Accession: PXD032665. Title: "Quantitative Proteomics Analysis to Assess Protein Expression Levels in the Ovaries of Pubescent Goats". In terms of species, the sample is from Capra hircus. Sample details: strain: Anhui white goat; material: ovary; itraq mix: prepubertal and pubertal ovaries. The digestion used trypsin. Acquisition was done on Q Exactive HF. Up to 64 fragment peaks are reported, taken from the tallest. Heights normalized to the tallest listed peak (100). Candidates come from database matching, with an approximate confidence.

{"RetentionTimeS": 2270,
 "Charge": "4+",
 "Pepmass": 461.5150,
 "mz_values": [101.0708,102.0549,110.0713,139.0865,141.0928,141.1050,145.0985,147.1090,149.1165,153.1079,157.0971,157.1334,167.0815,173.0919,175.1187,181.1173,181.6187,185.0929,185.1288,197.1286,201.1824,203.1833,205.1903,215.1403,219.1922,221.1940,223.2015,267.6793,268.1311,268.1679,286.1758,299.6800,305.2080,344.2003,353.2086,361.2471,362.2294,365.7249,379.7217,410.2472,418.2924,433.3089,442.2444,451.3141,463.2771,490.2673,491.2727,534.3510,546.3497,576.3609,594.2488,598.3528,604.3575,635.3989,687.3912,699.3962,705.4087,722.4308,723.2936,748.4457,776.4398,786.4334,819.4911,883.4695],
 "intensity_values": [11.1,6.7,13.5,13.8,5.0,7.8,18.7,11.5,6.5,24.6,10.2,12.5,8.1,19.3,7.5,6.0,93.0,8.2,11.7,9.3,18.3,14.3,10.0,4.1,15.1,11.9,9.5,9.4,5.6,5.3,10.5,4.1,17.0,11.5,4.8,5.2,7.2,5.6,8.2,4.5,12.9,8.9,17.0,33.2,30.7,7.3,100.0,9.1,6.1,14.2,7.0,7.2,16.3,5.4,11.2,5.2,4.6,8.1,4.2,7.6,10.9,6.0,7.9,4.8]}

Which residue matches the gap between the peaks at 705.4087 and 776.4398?
Gap of 71.0311 observed, consistent with residue mass 71.0371 for alanine (A).

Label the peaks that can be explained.
451.3141 -> y1 | 598.3528 -> y2 | 299.6800 -> y2++ | 699.3962 -> y3 | 786.4334 -> y4 | 883.4695 -> y5 | 442.2444 -> y5++ | 491.2727 -> b1 | 604.3575 -> b2 | 705.4087 -> b3 | 776.4398 -> b4 | 534.3510 -> y2-CH4SO | 267.6793 -> y2-CH4SO++ | 635.3989 -> y3-CH4SO | 722.4308 -> y4-CH4SO | 410.2472 -> y5-CH4SO++ | 687.3912 -> b3-H2O | 463.2771 -> a1 | 576.3609 -> a2 | 748.4457 -> a4 | 286.1758 -> ITA internal

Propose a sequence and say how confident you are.
[+304.2054]-E[+57.0215]ITALAPSTM[+15.9949]K[+304.2054]
Assignment confidence: fairly high, 90%

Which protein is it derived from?
Actin, cytoplasmic 1 (A0A8C2RH87), residues 316 to 326 (other genes whose proteins hold it: 17).

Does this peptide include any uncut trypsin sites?
Zero missed sites.

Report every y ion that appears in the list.
y1, y2, y3, y4 and y5.